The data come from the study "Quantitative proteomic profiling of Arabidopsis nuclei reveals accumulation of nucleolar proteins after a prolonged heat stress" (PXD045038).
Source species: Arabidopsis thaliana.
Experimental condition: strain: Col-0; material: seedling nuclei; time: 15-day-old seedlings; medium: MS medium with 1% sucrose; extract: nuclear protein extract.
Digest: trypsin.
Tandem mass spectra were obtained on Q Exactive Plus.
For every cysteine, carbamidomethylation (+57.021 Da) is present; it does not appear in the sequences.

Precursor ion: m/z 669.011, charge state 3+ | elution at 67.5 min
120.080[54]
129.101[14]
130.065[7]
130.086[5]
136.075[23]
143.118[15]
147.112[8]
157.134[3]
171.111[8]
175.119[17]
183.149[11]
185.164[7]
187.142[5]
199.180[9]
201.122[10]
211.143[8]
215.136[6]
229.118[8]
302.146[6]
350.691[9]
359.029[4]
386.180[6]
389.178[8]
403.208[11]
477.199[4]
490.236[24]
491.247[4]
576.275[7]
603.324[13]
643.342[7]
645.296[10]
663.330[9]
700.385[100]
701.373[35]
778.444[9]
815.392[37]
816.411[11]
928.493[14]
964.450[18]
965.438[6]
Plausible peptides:
  LTM(+15.99)DVSPFGLLDPLSPMR - 99%
Mods: oxidation on M3; Cleavages seen: 11 of 17; Measured neutral mass: 2004.011 Da
Matched peaks:
y6: 700.39
imm. F: 120.08
y7: 815.39
y4: 490.24
b9: 964.45
y1: 175.12
int GL-CO: 143.12
y8: 928.49
y5: 603.32
int PL-CO: 183.15
y3: 403.21
b6-H2O: 645.30
int LS: 201.12
p-NH3^3+: 663.33
y6^2+: 350.69
int PL: 211.14
int GL: 171.11
int LD: 229.12
int SPFG: 389.18
int PFGLLD: 643.34
b5: 576.28
y3-NH3: 386.18
b2: 215.14
int PFG: 302.15
a2: 187.14
b4: 477.20